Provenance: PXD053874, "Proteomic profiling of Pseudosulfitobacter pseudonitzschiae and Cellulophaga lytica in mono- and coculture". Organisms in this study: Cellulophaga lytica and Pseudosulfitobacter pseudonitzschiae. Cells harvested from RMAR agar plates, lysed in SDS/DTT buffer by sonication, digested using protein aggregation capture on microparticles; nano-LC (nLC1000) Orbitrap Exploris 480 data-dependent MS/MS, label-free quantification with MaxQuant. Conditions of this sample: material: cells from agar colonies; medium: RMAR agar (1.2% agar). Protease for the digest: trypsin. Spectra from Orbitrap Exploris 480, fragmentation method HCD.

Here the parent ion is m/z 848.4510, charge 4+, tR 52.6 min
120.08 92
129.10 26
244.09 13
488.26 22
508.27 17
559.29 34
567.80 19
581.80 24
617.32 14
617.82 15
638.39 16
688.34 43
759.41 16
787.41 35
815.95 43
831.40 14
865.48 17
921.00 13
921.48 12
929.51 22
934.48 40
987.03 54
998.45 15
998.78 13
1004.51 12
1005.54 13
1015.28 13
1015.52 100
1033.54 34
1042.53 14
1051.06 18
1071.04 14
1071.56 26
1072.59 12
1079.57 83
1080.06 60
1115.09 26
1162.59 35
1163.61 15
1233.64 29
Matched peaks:
488.26	y4
559.29	y5 +A
688.34	y6 +E
787.41	y7 +V
934.48	y8 +F
1033.54	y9 +V
759.41	y13(2+)
815.95	y14(2+) +L
865.48	y15(2+) +V
929.51	y16(2+) +Q
987.03	y17(2+) +D
1051.06	y18(2+) +Q
1079.57	y19(2+) +G
1115.09	y20(2+) +A
638.39	b6
1015.52	b9 +FDD
508.27	b9(2+)
1162.59	b10 +F
581.80	b10(2+)
1233.64	b11 +A
617.32	b11(2+)
831.40	b15(2+)
921.00	y16-NH3(2+)
1042.53	y18-NH3(2+)
1071.04	y19-NH3(2+)
244.09	int. QD
120.08	immonium F
617.82	b11(2+) 13C
Proposed peptide: ALRPLSFDDFAGQDQVLENLKVFVEAANQR [90%]
Modified residues: none; Precursor mass error: +11.2 ppm; Explained intensity: 79%; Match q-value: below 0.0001; Source protein: Holliday junction branch migration complex subunit RuvB (ruvB, F0RCJ1); Position in protein: 22-51; Measured neutral mass: 3389.775 Da; Order taken from the database: A1-S6, F7-D9, E18-K21, A27-R30